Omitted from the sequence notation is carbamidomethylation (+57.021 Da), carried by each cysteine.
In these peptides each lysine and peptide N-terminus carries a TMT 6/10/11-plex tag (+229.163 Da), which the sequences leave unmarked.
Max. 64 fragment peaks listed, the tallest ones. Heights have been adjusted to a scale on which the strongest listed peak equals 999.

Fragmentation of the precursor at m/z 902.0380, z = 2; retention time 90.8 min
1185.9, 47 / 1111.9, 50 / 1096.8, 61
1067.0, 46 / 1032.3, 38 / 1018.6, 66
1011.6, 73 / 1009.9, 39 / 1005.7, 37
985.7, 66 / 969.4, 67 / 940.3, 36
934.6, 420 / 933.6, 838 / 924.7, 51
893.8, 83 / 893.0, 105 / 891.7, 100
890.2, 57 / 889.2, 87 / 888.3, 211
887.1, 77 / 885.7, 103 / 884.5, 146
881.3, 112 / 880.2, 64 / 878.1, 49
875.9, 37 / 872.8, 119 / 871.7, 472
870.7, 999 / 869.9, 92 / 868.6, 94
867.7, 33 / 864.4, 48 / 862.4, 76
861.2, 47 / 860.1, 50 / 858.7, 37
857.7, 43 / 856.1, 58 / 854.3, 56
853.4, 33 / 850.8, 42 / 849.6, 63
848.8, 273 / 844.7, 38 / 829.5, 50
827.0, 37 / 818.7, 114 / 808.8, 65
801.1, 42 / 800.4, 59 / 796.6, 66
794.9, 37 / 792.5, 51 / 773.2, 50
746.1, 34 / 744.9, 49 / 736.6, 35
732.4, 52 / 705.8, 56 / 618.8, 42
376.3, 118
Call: LTSSSIDPGLNIK (confidence 95%)
Elemental formula: C74[13C]8H141N17[15N]2O25
Theoretical neutral mass: 1802.0555 Da
Error: +3.3 ppm
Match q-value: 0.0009
Protein match: Deoxynucleotidyltransferase terminal-interacting protein 2 (Dnttip2, Q8R2M2)
Position in protein: 561-573
Residues the ladder does not order: L1-S4, S5-I6, P8-I12
Ion assignments: y_1 (376.3); b_6 (818.7); y_6 (870.7); y_6 isotope (871.7); parent-H2O²⁺ (893.0); b_7 (933.6); b_7 isotope (934.6); y_7 (985.7); y_9 (1185.9)

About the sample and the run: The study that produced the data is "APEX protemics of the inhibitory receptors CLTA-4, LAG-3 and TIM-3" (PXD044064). Organism(s): Mus musculus. Conditions of this sample: strain: CL4 TCR transgenic BALB/c; material: CD8+ cytotoxic T cells; medium: IL-2 medium; extract: streptavidin pull-down of APEX2 biotinylated proteins. enzyme=trypsin. Instrument used: Orbitrap Fusion. Fragmentation used: CID. Fragment tolerance: 0.5 m/z.